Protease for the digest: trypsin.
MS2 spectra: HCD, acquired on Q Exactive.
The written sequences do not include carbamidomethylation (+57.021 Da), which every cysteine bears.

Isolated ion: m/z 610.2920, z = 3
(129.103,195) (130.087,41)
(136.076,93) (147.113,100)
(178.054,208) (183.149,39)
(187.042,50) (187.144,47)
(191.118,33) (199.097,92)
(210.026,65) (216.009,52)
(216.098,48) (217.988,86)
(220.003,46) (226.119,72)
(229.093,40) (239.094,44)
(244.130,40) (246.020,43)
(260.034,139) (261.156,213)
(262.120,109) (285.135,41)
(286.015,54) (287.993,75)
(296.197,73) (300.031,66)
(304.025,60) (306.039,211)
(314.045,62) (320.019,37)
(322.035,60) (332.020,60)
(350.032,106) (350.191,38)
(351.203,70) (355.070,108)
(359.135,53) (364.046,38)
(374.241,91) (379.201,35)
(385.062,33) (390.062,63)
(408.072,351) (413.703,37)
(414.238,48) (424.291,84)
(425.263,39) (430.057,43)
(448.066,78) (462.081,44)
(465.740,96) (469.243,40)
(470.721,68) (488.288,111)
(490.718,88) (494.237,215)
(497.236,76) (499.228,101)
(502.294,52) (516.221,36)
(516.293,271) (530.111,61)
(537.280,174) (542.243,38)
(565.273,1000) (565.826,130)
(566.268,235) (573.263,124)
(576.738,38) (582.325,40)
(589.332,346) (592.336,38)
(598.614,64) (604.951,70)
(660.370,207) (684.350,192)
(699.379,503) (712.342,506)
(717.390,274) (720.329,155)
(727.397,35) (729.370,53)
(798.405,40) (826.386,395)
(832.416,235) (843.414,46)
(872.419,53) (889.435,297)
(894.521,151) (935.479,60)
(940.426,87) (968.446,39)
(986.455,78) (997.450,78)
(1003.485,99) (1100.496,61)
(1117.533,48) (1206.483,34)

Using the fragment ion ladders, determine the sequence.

A precursor at m/z 610.2920 with charge 3+ means a neutral mass of 1827.854 Da.

For the y series, read from the C-terminus and start from water plus a proton (19.018):
y1 147.113: +128.095 = K
y2 261.156: +114.043 = N
y3 374.241: +113.085 = L/I
y4 488.288: +114.047 = N
y5 589.332: +101.044 = T
y6 660.370: +71.038 = A
y7 717.390: +57.020 = G
y8 832.416: +115.026 = a gap consistent with D
y9 889.435: +57.019 = G
y10 1003.485: +114.050 = N
y11 1117.533: +114.048 = N
The gap from the last y ion to the whole peptide (MH+) is 711.33, which corresponds to a gap of unknown composition

b ions: N-terminus first, starting mass one proton (1.007):
b? 494.237: +493.230 = a gap of unknown composition
b? 565.273: +71.036 = A
b? 712.342: +147.069 = F
b? 826.386: +114.044 = N
b? 940.426: +114.040 = N
b? 997.450: +57.024 = G

These steps get as far as {493.230}AFNNG{115.026}GATNLNK, leaving the gaps open. L is written for L/I.

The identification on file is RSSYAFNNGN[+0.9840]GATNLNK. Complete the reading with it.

493.230: RSSY, 493.228 by calculation
115.026: N[+0.9840], 115.027 by calculation
The peptide's calculated mass is 1827.850 Da.

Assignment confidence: near certain
Peak annotations: 565.273 is b5; 712.342 is b6; 699.379 is y7-H2O; 826.386 is b7; 589.332 is y5; 889.435 is y9; 717.390 is y7; 832.416 is y8; 494.237 is b4; 261.156 is y2; 660.370 is y6; 129.103 is y1-H2O; 684.350 is a6; 537.280 is a5; 488.288 is y4; 262.120 is int. FN; 499.228 is b9++; 147.113 is y1; 1003.485 is y10; 136.076 is immonium Y; 374.241 is y3; 490.718 is b9-NH3++; 940.426 is b8; 986.455 is y10-NH3; 997.450 is b9; 470.721 is b8++; 1100.496 is y11-NH3; 872.419 is y9-NH3; 1117.533 is y11; 216.098 is int. TN; 130.087 is y1-NH3; 229.093 is int. NN; 244.130 is y2-NH3; 350.191 is y7-H2O++; 576.738 is b11-NH3++